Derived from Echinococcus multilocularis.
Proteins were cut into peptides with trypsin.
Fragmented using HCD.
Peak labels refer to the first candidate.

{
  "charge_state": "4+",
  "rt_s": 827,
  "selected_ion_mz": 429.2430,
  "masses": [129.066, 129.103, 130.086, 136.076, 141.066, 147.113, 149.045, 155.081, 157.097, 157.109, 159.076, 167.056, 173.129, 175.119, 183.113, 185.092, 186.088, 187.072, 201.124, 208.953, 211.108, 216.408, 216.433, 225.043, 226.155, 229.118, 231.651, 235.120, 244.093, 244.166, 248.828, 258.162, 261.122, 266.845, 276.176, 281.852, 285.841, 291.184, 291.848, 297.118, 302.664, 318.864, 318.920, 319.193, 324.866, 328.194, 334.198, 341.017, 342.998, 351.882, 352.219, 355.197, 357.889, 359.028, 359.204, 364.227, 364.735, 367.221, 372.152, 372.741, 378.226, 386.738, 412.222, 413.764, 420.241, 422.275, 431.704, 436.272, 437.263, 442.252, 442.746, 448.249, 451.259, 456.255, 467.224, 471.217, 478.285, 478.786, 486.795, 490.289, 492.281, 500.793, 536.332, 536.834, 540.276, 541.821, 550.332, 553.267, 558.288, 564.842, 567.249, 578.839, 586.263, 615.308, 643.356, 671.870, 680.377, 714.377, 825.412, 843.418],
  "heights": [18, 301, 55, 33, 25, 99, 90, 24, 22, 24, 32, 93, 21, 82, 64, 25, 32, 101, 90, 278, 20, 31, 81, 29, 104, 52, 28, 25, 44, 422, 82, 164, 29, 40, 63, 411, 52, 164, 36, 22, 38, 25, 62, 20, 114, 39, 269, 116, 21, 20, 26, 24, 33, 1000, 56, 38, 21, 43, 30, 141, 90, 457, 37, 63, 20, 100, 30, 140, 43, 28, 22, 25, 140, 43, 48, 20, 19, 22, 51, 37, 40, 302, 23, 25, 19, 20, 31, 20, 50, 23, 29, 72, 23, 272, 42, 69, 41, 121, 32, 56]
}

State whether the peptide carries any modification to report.
Modifications to report: none.

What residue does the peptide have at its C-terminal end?
That is lysine (K).

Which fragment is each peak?
147.113  y1+ +K
244.166  y2+ +P
558.288  y5+ +EGQ
615.308  y6+ +G
714.377  y7+ +V
843.418  y8+ +E
540.276  y10++ +HV
157.109  b2++ +RR
386.738  b6++
258.162  b6+++
436.272  b7++ +V
291.184  b7+++
500.793  b8++ +E
334.198  b8+++
550.332  b9++ +V
367.221  b9+++
578.839  b10++ +G
643.356  b11++ +E
671.870  b12++ +G
448.249  b12+++
129.103  y1-H2O+
130.086  y1-NH3+
226.155  y2-H2O+
355.197  y3-NH3+
412.222  y4-NH3+
825.412  y8-H2O+
378.226  b6-NH3++
492.281  b8-NH3++
244.093  internal-GEG
372.152  internal-GEGQ

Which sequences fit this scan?
RRPKPHVEVGEGQPK, 0.99